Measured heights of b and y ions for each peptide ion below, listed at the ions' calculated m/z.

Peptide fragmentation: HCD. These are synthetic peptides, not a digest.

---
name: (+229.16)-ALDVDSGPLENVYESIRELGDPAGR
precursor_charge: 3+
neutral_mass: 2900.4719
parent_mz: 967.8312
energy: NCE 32
peak_mz: [175.119,301.207,400.230,414.291,529.318,585.815,628.387,743.414,830.446,838.424,887.467,1080.040,1137.553,1187.088,1226.647,1244.601,1251.632,1301.143]
ab: [3,5,100,3,13,3,3,15,2,2,5,11,2,6,2,3,68,2]
ion: ["y1","b1","y4","b2","b3","y11(2+)","b4","b5","b6","y15(2+)","b7","y20(2+)","y21(2+)","y22(2+)","b10","y23(2+)","b21(2+)","y24(2+)"]

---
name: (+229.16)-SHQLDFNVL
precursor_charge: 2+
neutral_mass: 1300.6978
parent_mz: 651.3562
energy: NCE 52
peak_mz: [132.102,231.170,317.202,348.206,405.719,454.261,582.320,695.404,810.431]
ab: [2,4,49,3,12,100,22,2,7]
ion: ["y1","y2","b1","b4(2+)","b5(2+)","b2","b3","b4","b5"]

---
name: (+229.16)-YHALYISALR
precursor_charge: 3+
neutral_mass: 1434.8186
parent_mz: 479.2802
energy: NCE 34
peak_mz: [175.119,265.650,280.182,288.203,301.168,357.710,359.240,393.234,439.242,446.272,530.292,559.356,601.330,714.414,722.420,835.504,877.477,906.541]
ab: [23,100,2,4,79,34,11,26,7,80,76,62,64,25,83,18,8,4]
ion: ["y1","b2(2+)","y5(2+)","y2","b3(2+)","b4(2+)","y3","b1","b5(2+)","y4","b2","y5","b3","b4","y6","y7","b5","y8"]

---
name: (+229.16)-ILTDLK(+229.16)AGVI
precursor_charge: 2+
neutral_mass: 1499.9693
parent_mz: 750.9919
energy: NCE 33
peak_mz: [231.170,343.254,456.338,557.386,571.881,607.400,635.910,672.413,685.445,716.487,785.497,829.571,944.598,1045.646,1158.729]
ab: [3,84,21,9,30,31,39,44,100,11,7,29,7,14,22]
ion: ["y2","b1","b2","b3","b6(2+)","b7(2+)","b8(2+)","b4","b9(2+)","y5","b5","y6","y7","y8","y9"]

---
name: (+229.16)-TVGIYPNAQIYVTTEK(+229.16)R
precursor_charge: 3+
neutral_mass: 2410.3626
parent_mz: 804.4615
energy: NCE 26
peak_mz: [175.119,266.692,331.218,430.286,487.308,563.327,600.392,763.455,824.965,863.515,906.496,962.583,991.549,1041.083,1119.133,1125.646]
ab: [33,50,33,33,17,17,50,100,67,33,50,17,67,33,33,50]
ion: ["y1","y2(2+)","b1","b2","b3","y7(2+)","b4","b5","y12(2+)","y5","y13(2+)","y6","y15(2+)","y16(2+)","b16(2+)","y7"]

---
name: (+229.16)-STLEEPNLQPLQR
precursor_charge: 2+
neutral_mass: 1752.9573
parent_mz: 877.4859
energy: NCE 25
peak_mz: [175.119,317.202,418.250,513.314,531.334,660.377,789.419,965.553,1094.595,1113.599,1223.638,1241.657,1437.770]
ab: [25,25,25,38,25,50,100,88,38,12,25,38,12]
ion: ["y1","b1","b2","y4","b3","b4","b5","y8","y9","b8","y10","b9","y12"]

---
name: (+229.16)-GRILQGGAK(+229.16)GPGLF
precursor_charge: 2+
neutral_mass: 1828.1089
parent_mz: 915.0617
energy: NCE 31
peak_mz: [287.192,433.245,443.293,490.266,556.377,669.461,670.432,698.943,747.469,771.970,775.980,797.519,832.522,847.524,854.541,911.562,918.561,975.582,982.600,1032.604,1160.662,1273.747,1339.857,1386.831]
ab: [2,5,12,5,4,8,61,41,3,2,34,14,100,10,4,3,3,5,7,11,6,5,4,4]
ion: ["b1","y4","b2","y5","b3","b4","b9(2+)","b10(2+)","b11(2+)","y13(2+)","b12(2+)","b5","b13(2+)","y6","b6","b7","y7","y8","b8","y9","y10","y11","b9","y12"]

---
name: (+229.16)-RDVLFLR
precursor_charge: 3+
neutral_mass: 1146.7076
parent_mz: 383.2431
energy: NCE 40
peak_mz: [175.119,193.639,251.153,288.203,300.687,357.229,386.271,430.763,435.271,501.298,548.355,600.367,647.424,713.451,762.451,860.519]
ab: [100,34,100,26,25,25,4,7,56,9,29,8,14,10,12,2]
ion: ["y1","b1(2+)","b2(2+)","y2","b3(2+)","b4(2+)","b1","b5(2+)","y3","b2","y4","b3","y5","b4","y6","b5"]

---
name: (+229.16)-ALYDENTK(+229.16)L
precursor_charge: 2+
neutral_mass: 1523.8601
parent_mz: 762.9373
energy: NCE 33
peak_mz: [301.207,414.291,489.360,577.355,590.407,692.382,697.390,704.450,821.424,833.493,935.467,948.520,1036.515,1111.583,1224.667]
ab: [88,83,23,33,22,100,79,32,24,78,18,39,12,48,38]
ion: ["b1","b2","y2","b3","y3","b4","b8(2+)","y4","b5","y5","b6","y6","b7","y7","y8"]

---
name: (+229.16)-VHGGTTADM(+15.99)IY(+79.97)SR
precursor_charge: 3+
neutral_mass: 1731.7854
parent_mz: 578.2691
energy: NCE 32
peak_mz: [175.119,233.652,290.674,309.636,329.239,341.198,383.154,391.722,427.240,440.667,466.298,476.186,484.754,505.181,523.319,526.710,558.271,580.340,614.813,618.265,681.388,765.300,782.436,853.473,880.327,951.364,968.500,1052.412,1153.459]
ab: [11,16,38,4,15,39,11,33,11,12,35,7,100,85,9,7,37,18,3,69,21,27,8,8,48,28,10,7,3]
ion: ["y1","b2(2+)","b4(2+)","y4(2+)","b1","b5(2+)","y5(2+)","b6(2+)","b7(2+)","y6(2+)","b2","y7(2+)","b8(2+)","y3","b3","y8(2+)","b9(2+)","b4","b10(2+)","y4","b5","y5","b6","b7","y6","y7","b8","y8","y9"]

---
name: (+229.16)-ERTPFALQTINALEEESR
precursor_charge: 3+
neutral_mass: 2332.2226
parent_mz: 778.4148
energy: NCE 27
peak_mz: [175.119,262.151,308.684,391.194,466.264,520.236,522.806,586.835,637.359,645.320,649.279,693.901,750.922,762.363,786.441,833.400,842.983,907.504,931.520,947.443,972.025,1036.547,1044.604,1060.527,1080.063,1161.575,1172.662,1289.633]
ab: [16,58,11,21,11,21,37,100,89,5,26,79,63,37,74,32,26,26,5,63,16,37,5,21,5,26,5,5]
ion: ["y1","y2","b3(2+)","y3","b6(2+)","y4","b7(2+)","b8(2+)","b9(2+)","y11(2+)","y5","b10(2+)","b11(2+)","y6","b12(2+)","y7","b13(2+)","b14(2+)","b6","y8","b15(2+)","b16(2+)","b7","y9","b17(2+)","y10","b8","y11"]

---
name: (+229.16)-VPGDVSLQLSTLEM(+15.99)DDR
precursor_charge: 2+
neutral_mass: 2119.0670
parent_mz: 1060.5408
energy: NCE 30
peak_mz: [175.119,290.146,329.239,405.173,483.313,552.208,598.340,681.251,697.408,784.440,794.335,895.383,896.425,897.524,982.415,1025.583,1095.499,1138.667,1223.557,1225.699,1326.747,1336.641,1423.673,1439.831,1522.742,1568.873,1694.790,1791.843,1830.936,1945.963]
ab: [17,22,100,3,2,3,25,1,5,4,1,2,9,6,5,7,5,5,4,3,1,2,5,3,9,4,1,29,1,2]
ion: ["y1","y2","b1","y3","b3","y4","b4","y5","b5","b6","y6","y7","y16(2+)","b7","y8","b8","y9","b9","y10","b10","b11","y11","y12","b12","y13","b13","y15","y16","b15","b16"]

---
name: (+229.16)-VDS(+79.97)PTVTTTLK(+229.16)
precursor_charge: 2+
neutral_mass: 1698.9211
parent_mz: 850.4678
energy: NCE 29
peak_mz: [329.239,376.276,444.266,489.360,590.407,611.264,691.455,792.503,891.571,908.433,1089.672,1256.670,1371.697]
ab: [29,47,86,16,14,10,16,95,13,3,100,7,3]
ion: ["b1","y1","b2","y2","y3","b3","y4","y5","y6","b6","y8","y9","y10"]

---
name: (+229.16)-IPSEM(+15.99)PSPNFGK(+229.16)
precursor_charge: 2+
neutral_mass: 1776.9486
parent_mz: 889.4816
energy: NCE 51
peak_mz: [343.254,376.276,433.297,440.307,527.339,580.366,656.382,694.409,791.461,878.493,975.546]
ab: [100,30,45,5,11,25,10,9,17,2,2]
ion: ["b1","y1","y2","b2","b3","y3","b4","y4","y5","y6","y7"]